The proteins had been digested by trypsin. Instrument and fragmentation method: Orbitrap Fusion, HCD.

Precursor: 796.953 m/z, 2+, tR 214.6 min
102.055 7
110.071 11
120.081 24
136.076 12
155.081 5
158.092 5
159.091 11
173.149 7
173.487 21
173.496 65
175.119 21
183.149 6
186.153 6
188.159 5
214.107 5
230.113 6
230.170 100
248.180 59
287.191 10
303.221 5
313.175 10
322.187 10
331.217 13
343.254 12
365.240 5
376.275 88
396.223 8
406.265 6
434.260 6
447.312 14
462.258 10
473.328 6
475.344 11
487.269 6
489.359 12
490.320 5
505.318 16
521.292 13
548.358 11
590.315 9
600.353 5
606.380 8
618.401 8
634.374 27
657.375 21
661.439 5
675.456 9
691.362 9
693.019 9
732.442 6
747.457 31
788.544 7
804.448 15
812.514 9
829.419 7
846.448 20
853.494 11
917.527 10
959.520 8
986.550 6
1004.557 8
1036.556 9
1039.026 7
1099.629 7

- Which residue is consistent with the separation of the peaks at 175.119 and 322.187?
  Subtraction gives 147.068, which matches the residue mass of phenylalanine (F) (147.068).

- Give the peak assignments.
  175.119 (y1 +R), 322.187 (y2 +F), 846.448 (y7), 287.191 (b1 +(+229.16)-G), 434.260 (b2 +F), 521.292 (b3 +S), 634.374 (b4 +L), 747.457 (b5 +L), 158.092 (y1-17), 829.419 (y7-17), 406.265 (a2), 606.380 (a4), 396.223 (int. PGLQ), 102.055 (E immonium), 120.081 (F immonium), 230.170 (intact tag)

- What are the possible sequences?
  (+229.16)-GFSLLPGLQEFR (0.99)
Looks chimeric with: (+229.16)-TMQTLLSLVK(+229.16), charge 2, m/z 796.50; its peaks: 376.275 (y1), 462.258 (b2), 475.344 (y2), 590.315 (b3), 675.456 (y4), 691.362 (b4), 788.544 (y5), 804.448 (b5), 917.527 (b6), 1004.557 (b7)